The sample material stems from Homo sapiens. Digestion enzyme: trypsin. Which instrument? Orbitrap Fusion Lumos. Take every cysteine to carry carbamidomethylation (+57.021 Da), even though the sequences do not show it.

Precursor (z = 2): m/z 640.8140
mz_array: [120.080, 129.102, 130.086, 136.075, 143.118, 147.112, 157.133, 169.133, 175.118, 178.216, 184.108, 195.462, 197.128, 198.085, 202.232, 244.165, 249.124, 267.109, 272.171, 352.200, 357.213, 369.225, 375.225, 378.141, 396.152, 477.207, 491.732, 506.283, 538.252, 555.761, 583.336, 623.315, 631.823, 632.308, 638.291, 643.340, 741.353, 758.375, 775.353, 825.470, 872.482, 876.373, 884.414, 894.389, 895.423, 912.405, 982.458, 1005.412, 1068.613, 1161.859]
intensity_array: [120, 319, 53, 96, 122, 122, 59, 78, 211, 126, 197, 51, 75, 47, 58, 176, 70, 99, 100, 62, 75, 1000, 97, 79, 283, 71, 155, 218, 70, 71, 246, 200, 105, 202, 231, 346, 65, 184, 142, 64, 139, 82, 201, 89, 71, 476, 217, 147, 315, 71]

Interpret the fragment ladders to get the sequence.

The 2+ precursor at m/z 640.8140 corresponds to a neutral mass of 1279.613 Da.

y series, C-terminal end first, starting from the mass of water plus a proton (19.018):
y1 175.118: +156.100 = R
y2 272.171: +97.053 = P
y3 369.225: +97.054 = P
y4 506.283: +137.058 = H
y5 643.340: +137.057 = H
y6 758.375: +115.035 = D
y7 895.423: +137.048 = H
y8 982.458: +87.035 = S
Difference between MH+ and the last y ion: 298.16 = a gap, left open

b series (read from the N-terminus; start 1.007, a proton):
b? 638.291: +637.284 = a gap, left open
b? 775.353: +137.062 = H
b? 912.405: +137.052 = H
Whole peptide (MH+, less water) minus the last b ion: 350.21 = a gap, left open

The steps fix {298.16}SHDHHPPR, where a mass stands for residues that they leave open.

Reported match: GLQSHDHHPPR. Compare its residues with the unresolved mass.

Gap 298.16 -> GLQ (298.164)
The peptide's calculated mass is 1279.617 Da.

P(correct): 0.99
Peak annotations:
- 143.118: a(2)
- 175.118: y(1)
- 272.171: y(2)
- 352.200: y(3)-NH3
- 369.225: y(3)
- 491.732: y(8)++
- 506.283: y(4)
- 555.761: y(9)++
- 632.308: p-NH3++
- 638.291: b(6)
- 643.340: y(5)
- 758.375: y(6)
- 775.353: b(7)
- 884.414: a(8)
- 894.389: b(8)-H2O
- 895.423: y(7)
- 912.405: b(8)
- 982.458: y(8)